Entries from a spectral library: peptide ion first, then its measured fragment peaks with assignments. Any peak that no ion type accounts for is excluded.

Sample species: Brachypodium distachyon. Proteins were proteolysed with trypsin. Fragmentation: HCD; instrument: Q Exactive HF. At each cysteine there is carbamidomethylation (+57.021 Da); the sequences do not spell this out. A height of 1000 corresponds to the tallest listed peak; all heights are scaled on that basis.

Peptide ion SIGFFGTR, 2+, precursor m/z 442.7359
120.081	138 <imm(F)>
158.093	19 <y1-NH3>
173.128	1000 <a2>
175.119	67 <y1>
177.102	38 <internal GF-CO>
183.113	66 <b2-H2O>
201.123	988 <b2>
205.097	22 <internal GF>
258.145	55 <b3>
259.141	21 <y2-NH3>
316.161	39 <y3-NH3>
333.188	51 <y3>
463.229	32 <y4-NH3>
480.256	111 <y4>
627.325	49 <y5>
684.346	589 <y6>
Posterior probability: 99%

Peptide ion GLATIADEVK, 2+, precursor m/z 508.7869
129.102	322 <y1-H2O>
130.087	101 <y1-NH3>
143.118	1000 <a2>
145.097	62 <internal AT-CO>
147.113	197 <y1>
171.113	600 <b2>
173.092	104 <internal AT>
187.144	103 <internal TI-CO>
197.128	104 <internal TI-H2O>
215.139	78 <internal TI>
242.149	146 <b3>
245.077	42 <internal DE>
246.181	138 <y2>
316.113	104 <internal ADE>
325.187	92 <b4-H2O>
343.197	62 <b4>
357.213	66 <y3-H2O>
375.223	65 <y3>
414.725	45 <y8-H2O++>
415.183	44 <internal ADEV>
490.251	87 <y4>
561.288	309 <y5>
674.371	178 <y6>
775.417	213 <y7>
846.457	264 <y8>
Posterior probability: 99%

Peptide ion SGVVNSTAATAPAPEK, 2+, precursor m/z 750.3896
129.102	1000 <y1-H2O>
130.087	33 <y1-NH3>
147.113	148 <y1>
244.130	296 <b3>
373.209	158 <y3>
541.299	212 <y5>
612.331	55 <y6>
713.381	48 <y7>
784.418	91 <y8>
855.458	68 <y9>
956.501	66 <y10>
1043.536	62 <y11>
1157.581	114 <y12>
Posterior probability: 98%